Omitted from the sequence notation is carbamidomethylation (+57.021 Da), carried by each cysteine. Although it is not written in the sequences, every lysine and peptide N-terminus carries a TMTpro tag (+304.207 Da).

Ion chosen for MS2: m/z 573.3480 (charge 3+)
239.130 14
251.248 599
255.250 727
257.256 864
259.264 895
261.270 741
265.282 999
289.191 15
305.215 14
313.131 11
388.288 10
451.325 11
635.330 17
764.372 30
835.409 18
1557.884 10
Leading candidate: SNEEAKK (prob. 0.90)
Calculated monoisotopic mass: 1717.0192 Da
Mass error: +1.7 ppm
Cleavages seen: 4 of 6
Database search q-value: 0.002
Observed mass: 1717.022 Da
Order taken from the database: S1-E3
Fragment ions:
305.215 tag ion
451.325 y(1)
635.330 b(3)
764.372 b(4)
835.409 b(5)

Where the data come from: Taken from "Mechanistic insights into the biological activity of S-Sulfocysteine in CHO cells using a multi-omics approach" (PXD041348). Taxonomy: Cricetulus griseus. Experimental condition: run type: fraction series; strain: CHO-K1 GS; material: cells; extract: tryptic peptides, high pH reversed-phase fraction; fraction: fraction 3. Digest: trypsin. The data come from timsTOF Pro.